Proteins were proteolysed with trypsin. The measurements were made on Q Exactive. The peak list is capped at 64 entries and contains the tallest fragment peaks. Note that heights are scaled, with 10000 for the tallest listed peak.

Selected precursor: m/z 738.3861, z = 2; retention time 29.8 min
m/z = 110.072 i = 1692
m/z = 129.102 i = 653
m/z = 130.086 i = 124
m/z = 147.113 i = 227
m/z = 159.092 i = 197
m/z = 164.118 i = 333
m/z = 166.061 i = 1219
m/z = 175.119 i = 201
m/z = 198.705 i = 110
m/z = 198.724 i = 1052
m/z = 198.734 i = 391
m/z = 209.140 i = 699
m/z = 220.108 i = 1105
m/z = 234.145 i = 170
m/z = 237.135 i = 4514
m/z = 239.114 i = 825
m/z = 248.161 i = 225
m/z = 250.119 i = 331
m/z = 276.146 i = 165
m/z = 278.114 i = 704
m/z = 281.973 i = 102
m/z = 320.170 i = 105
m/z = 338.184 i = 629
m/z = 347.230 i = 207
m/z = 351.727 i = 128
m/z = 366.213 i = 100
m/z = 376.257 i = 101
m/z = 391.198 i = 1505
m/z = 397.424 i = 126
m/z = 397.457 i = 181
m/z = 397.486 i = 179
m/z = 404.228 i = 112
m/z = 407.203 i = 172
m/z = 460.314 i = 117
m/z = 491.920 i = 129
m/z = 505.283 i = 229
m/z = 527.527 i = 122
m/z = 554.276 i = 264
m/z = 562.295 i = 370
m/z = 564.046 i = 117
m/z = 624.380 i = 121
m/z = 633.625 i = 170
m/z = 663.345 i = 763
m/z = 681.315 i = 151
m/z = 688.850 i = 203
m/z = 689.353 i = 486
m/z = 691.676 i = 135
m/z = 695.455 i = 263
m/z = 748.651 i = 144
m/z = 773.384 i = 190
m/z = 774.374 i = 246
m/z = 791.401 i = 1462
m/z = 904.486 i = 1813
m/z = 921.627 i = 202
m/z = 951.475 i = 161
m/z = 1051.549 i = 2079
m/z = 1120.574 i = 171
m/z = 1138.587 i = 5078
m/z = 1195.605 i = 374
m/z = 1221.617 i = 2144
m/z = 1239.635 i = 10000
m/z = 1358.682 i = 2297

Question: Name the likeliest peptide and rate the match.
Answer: VHTSFIQTGTATGR (99%)

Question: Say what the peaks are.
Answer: y1 175.12; y4 404.23; y6 562.30; y7 663.35; y8 791.40; y9 904.49; y10 1051.55; y11 1138.59; y12 1239.64; y13^2 688.85; b2 237.14; b3 338.18; y8-H2O 773.38; y8-NH3 774.37; y11-H2O 1120.57; y12-H2O 1221.62; y13-H2O 1358.68; b3-H2O 320.17; b4-H2O 407.20; b5-H2O 554.28; a2 209.14; int HT 239.11; imm H 110.07

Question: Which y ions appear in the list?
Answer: y1, y4, y6, y7, y8, y9, y10, y11, y12 and y13.

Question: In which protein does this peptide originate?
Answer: DNA polymerase I (polA, A0A0B7H286, Treponema phagedenis), residues 669 to 682.

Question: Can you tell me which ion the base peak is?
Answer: The annotation at m/z 1239.635 is y12, which stands for the last 12 residues (TSFIQTGTATGR), charge 1+.

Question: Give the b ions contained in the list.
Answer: b2 and b3.